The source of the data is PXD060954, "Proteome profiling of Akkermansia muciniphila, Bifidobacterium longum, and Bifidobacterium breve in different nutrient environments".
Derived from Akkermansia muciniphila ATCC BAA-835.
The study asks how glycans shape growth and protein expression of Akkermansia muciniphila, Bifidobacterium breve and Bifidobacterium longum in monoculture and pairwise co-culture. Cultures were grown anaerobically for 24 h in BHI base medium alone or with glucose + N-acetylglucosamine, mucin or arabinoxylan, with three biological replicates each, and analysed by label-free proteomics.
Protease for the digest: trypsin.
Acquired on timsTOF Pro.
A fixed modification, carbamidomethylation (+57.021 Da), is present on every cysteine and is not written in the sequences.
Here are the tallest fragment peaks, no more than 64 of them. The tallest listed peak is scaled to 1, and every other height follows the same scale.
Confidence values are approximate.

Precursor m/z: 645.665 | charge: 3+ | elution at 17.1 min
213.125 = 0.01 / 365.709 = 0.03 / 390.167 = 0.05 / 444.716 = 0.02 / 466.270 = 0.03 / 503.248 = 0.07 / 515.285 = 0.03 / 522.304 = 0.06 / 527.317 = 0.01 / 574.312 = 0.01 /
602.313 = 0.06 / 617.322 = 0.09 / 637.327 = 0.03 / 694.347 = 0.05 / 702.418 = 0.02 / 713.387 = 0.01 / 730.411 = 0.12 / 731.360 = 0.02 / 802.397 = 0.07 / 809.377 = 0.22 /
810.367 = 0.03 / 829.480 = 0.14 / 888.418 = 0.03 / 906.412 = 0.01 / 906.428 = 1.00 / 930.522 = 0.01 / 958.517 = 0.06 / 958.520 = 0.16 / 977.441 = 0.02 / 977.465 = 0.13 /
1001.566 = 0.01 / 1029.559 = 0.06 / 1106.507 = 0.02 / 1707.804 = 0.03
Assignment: KVPYEIVEAPN[Deamidated]GDAYIR (0.99)
Modifications: deamidation on N11
Monoisotopic mass: 1933.9785 Da
Intensity explained: 91%
Cleavages seen: 10 of 16
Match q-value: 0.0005
Assigned peaks:
213.125 = 0.01 unassigned / 365.709 = 0.03 b6(2+) / 390.167 = 0.05 int(PYE) / 444.716 = 0.02 y8-H2O(2+) / 466.270 = 0.03 unassigned / 503.248 = 0.07 int(PYEI) / 515.285 = 0.03 b9(2+) / 522.304 = 0.06 y4 / 527.317 = 0.01 unassigned / 574.312 = 0.01 unassigned /
602.313 = 0.06 int(PYEIV) / 617.322 = 0.09 b5 / 637.327 = 0.03 y5 / 694.347 = 0.05 y6 / 702.418 = 0.02 a6 / 713.387 = 0.01 b6-NH3 / 730.411 = 0.12 b6 / 731.360 = 0.02 int(PYEIVE) / 802.397 = 0.07 unassigned / 809.377 = 0.22 y7 /
810.367 = 0.03 unassigned / 829.480 = 0.14 b7 / 888.418 = 0.03 y8-H2O / 906.412 = 0.01 unassigned / 906.428 = 1.00 y8 / 930.522 = 0.01 a8 / 958.517 = 0.06 unassigned / 958.520 = 0.16 b8 / 977.441 = 0.02 unassigned / 977.465 = 0.13 y9 /
1001.566 = 0.01 a9 / 1029.559 = 0.06 b9 / 1106.507 = 0.02 y10 / 1707.804 = 0.03 y15